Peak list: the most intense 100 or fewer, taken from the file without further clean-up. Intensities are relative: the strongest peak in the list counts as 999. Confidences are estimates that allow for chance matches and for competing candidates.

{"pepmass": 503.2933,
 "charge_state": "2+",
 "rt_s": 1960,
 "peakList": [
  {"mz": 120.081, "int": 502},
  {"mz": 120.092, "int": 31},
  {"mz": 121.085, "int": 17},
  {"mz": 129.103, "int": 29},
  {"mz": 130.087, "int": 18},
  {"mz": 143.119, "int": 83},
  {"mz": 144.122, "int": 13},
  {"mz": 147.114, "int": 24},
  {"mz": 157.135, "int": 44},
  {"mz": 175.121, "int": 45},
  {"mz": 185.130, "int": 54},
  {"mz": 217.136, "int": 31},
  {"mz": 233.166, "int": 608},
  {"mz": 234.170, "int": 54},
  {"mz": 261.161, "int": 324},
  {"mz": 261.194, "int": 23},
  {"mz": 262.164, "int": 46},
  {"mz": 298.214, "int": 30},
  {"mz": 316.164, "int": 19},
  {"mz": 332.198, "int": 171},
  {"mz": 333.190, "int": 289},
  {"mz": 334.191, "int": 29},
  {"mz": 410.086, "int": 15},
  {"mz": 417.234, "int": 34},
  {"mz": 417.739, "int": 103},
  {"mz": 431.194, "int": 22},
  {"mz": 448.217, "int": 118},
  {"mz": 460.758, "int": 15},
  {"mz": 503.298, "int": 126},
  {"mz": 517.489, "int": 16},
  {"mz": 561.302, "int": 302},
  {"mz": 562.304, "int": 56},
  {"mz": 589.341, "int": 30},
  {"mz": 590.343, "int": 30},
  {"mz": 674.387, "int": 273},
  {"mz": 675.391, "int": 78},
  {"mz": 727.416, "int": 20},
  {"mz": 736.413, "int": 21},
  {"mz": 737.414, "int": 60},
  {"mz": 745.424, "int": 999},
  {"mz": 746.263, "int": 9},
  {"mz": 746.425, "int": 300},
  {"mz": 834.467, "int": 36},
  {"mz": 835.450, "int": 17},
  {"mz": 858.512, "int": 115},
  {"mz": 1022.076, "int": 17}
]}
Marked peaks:
175.12: y1 +R
333.19: y3 +GT
448.22: y4 +D
561.30: y5 +L
674.39: y6 +L
745.42: y7 +A
858.51: y8 +L
261.16: b2 +FL
332.20: b3 +A
316.16: y3-NH3
431.19: y4-NH3
727.42: y7-H2O
233.17: a2
157.14: internal LA-CO
185.13: internal LA
298.21: internal LAL
120.08: imm(F)
121.09: imm(F) iso1
234.17: a2 iso1
262.16: b2 iso1
334.19: y3 iso1
562.30: y5 iso1
675.39: y6 iso1
746.43: y7 iso1
Interpretation: FLALLDGTR (confidence 99%)
Modifications: none; Molecular formula: C46H76N12O13; Calculated monoisotopic mass: 1004.5655 Da; Order not fixed by the main ion series: G7-T8

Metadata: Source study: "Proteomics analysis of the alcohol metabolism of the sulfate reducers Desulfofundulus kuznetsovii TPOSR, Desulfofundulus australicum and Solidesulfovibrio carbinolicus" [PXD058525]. The digest was prepared with trypsin. The instrument in this experiment was Orbitrap Exploris 480; ions were fragmented by HCD.